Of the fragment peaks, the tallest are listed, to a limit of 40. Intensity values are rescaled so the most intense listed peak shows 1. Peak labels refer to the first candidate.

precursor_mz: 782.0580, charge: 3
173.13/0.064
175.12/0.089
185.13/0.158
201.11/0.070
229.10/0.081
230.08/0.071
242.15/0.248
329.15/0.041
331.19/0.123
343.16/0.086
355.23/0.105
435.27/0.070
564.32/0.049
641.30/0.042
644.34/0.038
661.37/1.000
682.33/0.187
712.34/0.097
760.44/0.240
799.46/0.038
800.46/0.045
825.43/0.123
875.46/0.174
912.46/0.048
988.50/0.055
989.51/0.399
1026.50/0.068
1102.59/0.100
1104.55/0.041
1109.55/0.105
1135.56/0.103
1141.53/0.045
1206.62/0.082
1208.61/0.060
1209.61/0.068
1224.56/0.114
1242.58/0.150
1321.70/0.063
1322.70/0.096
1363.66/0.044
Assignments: y5 661.37 | y8 989.51 | y6 760.44 | y7 875.46 | b2 185.13 | b11 1242.58 | y5++ 331.19 | b7 825.43 | b11-H2O 1224.56 | y9 1102.59 | b6 712.34 | y1 175.12 | int IND 343.16 | int NN(+0.98) 230.08 | y3 435.27 | b9 1026.50 | y4 564.32 | b8 912.46 | b10 1141.53 | int NDV 329.15 | y5-NH3 644.34
Possible sequences:
  AIENFHISNN(+0.98)TINDVPEFIR (fairly confident)
  AIENFHISN(+0.98)NTINDVPEFIR (doubtful)
Modified residues: deamidation on N10
Formula: C104H158N28O34
Theoretical neutral mass: 2343.1495 Da
Precursor error: +1.1 ppm
Explained intensity: 67%
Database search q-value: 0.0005
Observed mass: 2343.152 Da
Order not fixed by the main ion series: A1-I2, E3-H6, F18-I19

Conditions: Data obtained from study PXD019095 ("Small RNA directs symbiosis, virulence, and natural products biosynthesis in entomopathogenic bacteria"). This one is from Photorhabdus laumondii. Cleavage enzyme: trypsin. Which instrument? Q Exactive.